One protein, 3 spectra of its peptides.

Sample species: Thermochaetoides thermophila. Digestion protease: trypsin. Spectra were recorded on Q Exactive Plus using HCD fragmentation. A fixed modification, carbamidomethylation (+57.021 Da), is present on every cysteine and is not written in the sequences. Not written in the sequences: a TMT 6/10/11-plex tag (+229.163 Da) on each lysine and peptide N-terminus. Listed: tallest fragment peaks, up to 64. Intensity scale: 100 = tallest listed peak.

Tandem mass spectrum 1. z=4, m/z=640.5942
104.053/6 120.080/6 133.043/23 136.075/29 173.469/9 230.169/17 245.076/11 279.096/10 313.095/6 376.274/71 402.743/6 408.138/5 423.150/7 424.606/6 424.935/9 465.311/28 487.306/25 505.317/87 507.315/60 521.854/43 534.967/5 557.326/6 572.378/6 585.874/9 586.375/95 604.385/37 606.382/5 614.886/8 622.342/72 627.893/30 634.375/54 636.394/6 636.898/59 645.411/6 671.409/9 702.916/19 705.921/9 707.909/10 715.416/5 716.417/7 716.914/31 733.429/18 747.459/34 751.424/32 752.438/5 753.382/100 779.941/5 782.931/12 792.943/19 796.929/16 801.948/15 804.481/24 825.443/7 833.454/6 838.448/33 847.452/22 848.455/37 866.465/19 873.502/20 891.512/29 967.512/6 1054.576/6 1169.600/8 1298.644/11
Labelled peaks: 376.27 is y1, 507.32 is y2, 622.34 is y3, 753.38 is y4, 866.47 is y5, 967.51 is y6, 465.31 is b5^2, 521.85 is b6^2, 586.38 is b7^2, 636.90 is b8^2, 716.91 is b9^2, 796.93 is b10^2, 847.45 is b11^2, 848.46 is y5-H2O, 627.89 is b8-H2O^2, 707.91 is b9-H2O^2, 838.45 is b11-H2O^2, 104.05 is M immonium, 133.04 is C(cam) immonium, 230.17 is whole tag
Top candidate: KAGTLLETCCTIMDMK
Estimated probability: 0.99

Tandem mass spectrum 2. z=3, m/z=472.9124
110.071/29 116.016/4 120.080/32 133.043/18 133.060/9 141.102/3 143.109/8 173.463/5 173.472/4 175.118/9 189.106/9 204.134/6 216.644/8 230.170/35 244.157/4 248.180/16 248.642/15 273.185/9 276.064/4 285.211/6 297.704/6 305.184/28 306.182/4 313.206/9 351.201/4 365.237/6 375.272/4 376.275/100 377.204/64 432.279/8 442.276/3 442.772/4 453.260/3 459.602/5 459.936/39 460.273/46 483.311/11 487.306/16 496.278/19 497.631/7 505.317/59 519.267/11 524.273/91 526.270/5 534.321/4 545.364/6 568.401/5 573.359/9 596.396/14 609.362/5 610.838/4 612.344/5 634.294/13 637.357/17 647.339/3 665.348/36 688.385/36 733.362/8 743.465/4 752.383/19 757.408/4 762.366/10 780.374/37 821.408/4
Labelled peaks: 376.28 is y1, 505.32 is y2, 665.35 is y3, 780.37 is y4, 377.20 is b1, 524.27 is b2, 637.36 is b3, 752.38 is b4, 487.31 is y2-H2O, 244.16 is y2-H2O^2, 647.34 is y3-H2O, 762.37 is y4-H2O, 460.27 is b2-CH4SO, 573.36 is b3-CH4SO, 688.39 is b4-CH4SO, 496.28 is a2, 609.36 is a3, 276.06 is int(DC), 120.08 is F immonium, 133.04 is C(cam) immonium, 230.17 is whole tag
Top candidate: M[+15.9949]FIDCEK
Estimated probability: 0.99

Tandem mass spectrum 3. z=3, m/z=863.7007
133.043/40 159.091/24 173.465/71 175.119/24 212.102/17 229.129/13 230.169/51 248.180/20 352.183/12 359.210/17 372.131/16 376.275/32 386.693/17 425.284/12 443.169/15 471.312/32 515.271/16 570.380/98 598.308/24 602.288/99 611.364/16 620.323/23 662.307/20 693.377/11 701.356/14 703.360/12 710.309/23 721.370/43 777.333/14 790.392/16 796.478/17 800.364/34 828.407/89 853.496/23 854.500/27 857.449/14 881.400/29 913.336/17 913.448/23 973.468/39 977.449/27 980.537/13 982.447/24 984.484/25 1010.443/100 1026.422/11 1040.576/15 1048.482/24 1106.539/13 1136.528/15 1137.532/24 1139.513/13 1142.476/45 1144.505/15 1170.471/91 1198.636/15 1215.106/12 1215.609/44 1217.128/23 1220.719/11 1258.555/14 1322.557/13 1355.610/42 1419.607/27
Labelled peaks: 175.12 is y1, 515.27 is y4, 662.31 is y5, 777.33 is y6, 977.45 is y8, 1048.48 is y9, 1322.56 is y12, 1419.61 is y13, 710.31 is y13^2, 359.21 is b1, 620.32 is b4, 721.37 is b5, 881.40 is b6, 1010.44 is b7, 1170.47 is b8, 598.31 is y5-CH4SO, 800.36 is y7-CH4SO, 913.45 is y8-CH4SO, 984.48 is y9-CH4SO, 1258.56 is y12-CH4SO, 1355.61 is y13-CH4SO, 703.36 is b5-H2O, 693.38 is a5, 982.45 is a7, 1142.48 is a8, 212.10 is int(PGG), 372.13 is int(CPGG), 443.17 is int(PGGCA), 133.04 is C(cam) immonium, 159.09 is W immonium, 230.17 is whole tag
Top candidate: EFGGTCECPGGCALSDM[+15.9949]GPWR
Estimated probability: 0.99

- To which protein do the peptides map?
  CRAL-TRIO domain-containing protein (CTHT_0016350, G0S286, Chaetomium thermophilum).

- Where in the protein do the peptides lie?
  MFIDCEK (81-87), KAGTLLETCCTIMDMK (171-186), EFGGTCECPGGCALSDMGPWR (269-289).

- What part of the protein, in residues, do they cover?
  That is 44 of 341 residues, so 13%.